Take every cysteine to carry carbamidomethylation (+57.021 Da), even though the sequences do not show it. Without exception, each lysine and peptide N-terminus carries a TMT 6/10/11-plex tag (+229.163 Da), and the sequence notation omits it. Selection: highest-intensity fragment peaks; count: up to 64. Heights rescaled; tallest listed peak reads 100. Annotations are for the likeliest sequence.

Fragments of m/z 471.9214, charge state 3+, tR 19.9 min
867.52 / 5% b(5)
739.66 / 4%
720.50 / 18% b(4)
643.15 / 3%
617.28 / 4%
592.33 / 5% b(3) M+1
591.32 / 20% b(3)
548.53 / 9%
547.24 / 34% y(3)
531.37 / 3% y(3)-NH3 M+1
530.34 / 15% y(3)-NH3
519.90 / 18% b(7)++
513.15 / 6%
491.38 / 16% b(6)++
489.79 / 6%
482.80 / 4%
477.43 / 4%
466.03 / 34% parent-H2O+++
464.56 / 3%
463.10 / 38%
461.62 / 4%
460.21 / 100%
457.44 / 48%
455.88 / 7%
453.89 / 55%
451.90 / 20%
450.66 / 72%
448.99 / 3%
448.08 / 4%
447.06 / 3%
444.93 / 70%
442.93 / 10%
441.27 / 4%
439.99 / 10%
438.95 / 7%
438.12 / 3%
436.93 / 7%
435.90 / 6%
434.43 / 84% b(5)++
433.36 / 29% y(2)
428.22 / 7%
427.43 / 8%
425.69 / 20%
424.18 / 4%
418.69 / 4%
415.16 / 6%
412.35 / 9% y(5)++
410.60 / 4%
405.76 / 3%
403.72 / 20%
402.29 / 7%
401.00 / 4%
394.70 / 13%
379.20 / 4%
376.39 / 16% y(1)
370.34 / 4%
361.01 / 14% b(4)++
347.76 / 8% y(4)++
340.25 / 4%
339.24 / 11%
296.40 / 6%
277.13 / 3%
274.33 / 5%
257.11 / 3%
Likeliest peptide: TLM[+15.9949]EM[+15.9949]NGK (confidence 0.99)
Mods: oxidation on M3 and oxidation on M5
Molecular formula: C53[13C]8H106N12[15N]2O19S2
Precursor error: +1.0 ppm
Bonds covered: 5 of 7
From protein: Serine/threonine-protein phosphatase 2A 56 kDa regulatory subunit alpha isoform (PPP2R5A, Q15172)

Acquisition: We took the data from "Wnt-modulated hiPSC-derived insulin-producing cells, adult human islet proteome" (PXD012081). Derived from Homo sapiens. Conditions of this sample: run type: fraction series; material: hiPSC-derived pancreatic endocrine cells and adult pancreatic islets (mixed in TMT pool); extract: basic pH reversed-phase peptide fraction. enzyme=trypsin. Fragmentation by CID; spectra measured on Orbitrap Fusion. Fragment m/z values are accurate only to about 0.5.